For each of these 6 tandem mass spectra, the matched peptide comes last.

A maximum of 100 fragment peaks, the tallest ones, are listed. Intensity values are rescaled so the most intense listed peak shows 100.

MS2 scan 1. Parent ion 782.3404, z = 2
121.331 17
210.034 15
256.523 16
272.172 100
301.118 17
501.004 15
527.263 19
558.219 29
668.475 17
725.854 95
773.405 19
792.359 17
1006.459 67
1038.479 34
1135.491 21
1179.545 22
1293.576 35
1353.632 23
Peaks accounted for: 301.118 -> b3, 558.219 -> b5, 1006.459 -> y8, 1135.491 -> y9
Proposed peptide: ANDQEPC(+45.99)GWWLAK, very likely
Protein match: RNA-binding protein FXR1 (FXR1, P51114)
Organism: Homo sapiens
Order taken from the database: A1-D3, P6-K13

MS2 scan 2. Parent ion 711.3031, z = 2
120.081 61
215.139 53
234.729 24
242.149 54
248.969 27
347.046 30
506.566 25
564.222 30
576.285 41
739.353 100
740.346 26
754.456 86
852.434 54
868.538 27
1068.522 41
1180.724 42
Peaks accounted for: 120.081 -> F immonium, 576.285 -> y4, 739.353 -> y5, 852.434 -> y6, 1068.522 -> y8
Proposed peptide: C(+45.99)GFSELYSWQR, very likely
Protein match: Isoleucine--tRNA ligase, mitochondrial (IARS2, Q9NSE4)
Organism: Homo sapiens
Order taken from the database: C1-F3, S4-E5, S8-R11

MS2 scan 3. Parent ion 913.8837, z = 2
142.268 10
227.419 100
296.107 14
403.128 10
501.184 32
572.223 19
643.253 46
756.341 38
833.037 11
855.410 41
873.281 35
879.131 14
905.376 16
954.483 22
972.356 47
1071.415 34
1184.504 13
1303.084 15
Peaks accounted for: 296.107 -> y2, 501.184 -> b4, 572.223 -> b5, 643.253 -> b6, 756.341 -> b7, 855.410 -> b8, 873.281 -> y8, 905.376 -> prec-NH3(2+), 954.483 -> b9, 972.356 -> y9, 1071.415 -> y10, 1184.504 -> y11
Proposed peptide: (+42.01)-DDDIAALVVDNGSGM(+15.99)C(+45.99)K, very likely
Protein match: Actin, cytoplasmic 1 (ACTB, P60709)
Organism: Homo sapiens
Order taken from the database: D1-I4, D10-M15, C16-K17

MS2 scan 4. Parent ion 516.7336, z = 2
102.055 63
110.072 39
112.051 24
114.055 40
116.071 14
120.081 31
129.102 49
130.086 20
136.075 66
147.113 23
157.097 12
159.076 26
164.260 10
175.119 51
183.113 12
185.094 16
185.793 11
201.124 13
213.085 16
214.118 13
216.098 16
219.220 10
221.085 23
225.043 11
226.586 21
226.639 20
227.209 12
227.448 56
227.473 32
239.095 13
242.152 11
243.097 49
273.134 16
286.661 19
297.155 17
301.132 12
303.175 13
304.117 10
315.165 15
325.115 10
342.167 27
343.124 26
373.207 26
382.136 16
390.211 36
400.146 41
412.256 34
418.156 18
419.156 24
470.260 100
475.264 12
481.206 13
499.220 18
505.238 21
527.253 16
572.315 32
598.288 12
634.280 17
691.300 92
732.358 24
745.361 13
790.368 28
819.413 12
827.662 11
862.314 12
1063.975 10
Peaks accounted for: 102.055 -> E immonium, 114.055 -> b1, 175.119 -> y1, 216.098 -> internal SGA, 243.097 -> b2, 303.175 -> y3, 342.167 -> b3, 390.211 -> y4, 505.238 -> y5, 634.280 -> y6, 691.300 -> y7, 790.368 -> y8
Proposed peptide: (+42.01)-AEVGEDSGAR, near certain
Protein match: Forkhead box protein K1 (FOXK1, P85037)
Organism: Homo sapiens
Order taken from the database: G8-A9

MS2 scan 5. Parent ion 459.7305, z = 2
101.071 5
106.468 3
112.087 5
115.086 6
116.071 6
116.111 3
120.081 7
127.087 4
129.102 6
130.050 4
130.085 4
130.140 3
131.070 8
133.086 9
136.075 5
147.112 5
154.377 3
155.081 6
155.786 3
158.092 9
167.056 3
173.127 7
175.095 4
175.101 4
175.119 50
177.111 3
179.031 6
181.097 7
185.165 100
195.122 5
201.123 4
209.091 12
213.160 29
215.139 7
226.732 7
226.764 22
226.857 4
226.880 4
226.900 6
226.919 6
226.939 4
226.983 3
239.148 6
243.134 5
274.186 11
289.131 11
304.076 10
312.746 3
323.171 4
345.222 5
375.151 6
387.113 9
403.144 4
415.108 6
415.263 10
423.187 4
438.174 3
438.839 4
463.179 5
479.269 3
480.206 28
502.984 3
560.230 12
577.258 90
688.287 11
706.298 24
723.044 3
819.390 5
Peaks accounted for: 112.087 -> R-NH3 immonium, 127.087 -> internal PG-CO, 155.081 -> internal PG, 158.092 -> y1-NH3, 175.119 -> y1, 185.165 -> a2, 213.160 -> b2, 215.139 -> internal IE-CO, 243.134 -> internal IE, 274.186 -> y2, 289.131 -> y5(2+), 304.076 -> internal PGC(+45.99), 403.144 -> internal PGC(+45.99)V, 423.187 -> y3, 463.179 -> y4-NH3, 480.206 -> y4, 560.230 -> y5-NH3, 577.258 -> y5, 688.287 -> y6-H2O, 706.298 -> y6, 819.390 -> y7
Proposed peptide: VIEPGC(+45.99)VR, near certain
Protein match: DnaJ homolog subfamily A member 2 (DNAJA2, O60884)
Organism: Homo sapiens
Order taken from the database: none

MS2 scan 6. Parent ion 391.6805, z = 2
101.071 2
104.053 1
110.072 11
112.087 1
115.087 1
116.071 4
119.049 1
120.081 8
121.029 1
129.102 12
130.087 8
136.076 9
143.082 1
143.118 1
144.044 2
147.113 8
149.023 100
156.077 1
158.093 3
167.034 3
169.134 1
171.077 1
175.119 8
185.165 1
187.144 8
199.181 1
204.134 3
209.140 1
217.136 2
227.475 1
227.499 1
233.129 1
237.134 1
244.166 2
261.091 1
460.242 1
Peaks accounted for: 129.102 -> y1-H2O, 130.087 -> y1-NH3, 147.113 -> y1, 187.144 -> a2, 204.134 -> y2
Proposed peptide: TLAGSC(+45.99)GK, very likely
Protein match: Chromatin assembly factor 1 subunit A (CHAF1A, Q13111)
Organism: Homo sapiens
Order taken from the database: T1-C6

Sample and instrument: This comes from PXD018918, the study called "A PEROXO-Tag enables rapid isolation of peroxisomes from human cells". Species sampled: Homo sapiens. S-Trap digestion with trypsin; pooled whole-cell or IP peptides fractionated by basic reversed-phase HPLC; nano-LC on C18 with Q Exactive HF-X, top-20 data-dependent acquisition for spectral libraries. Peptides were generated by digestion with trypsin. MS/MS acquired on Q Exactive HF-X.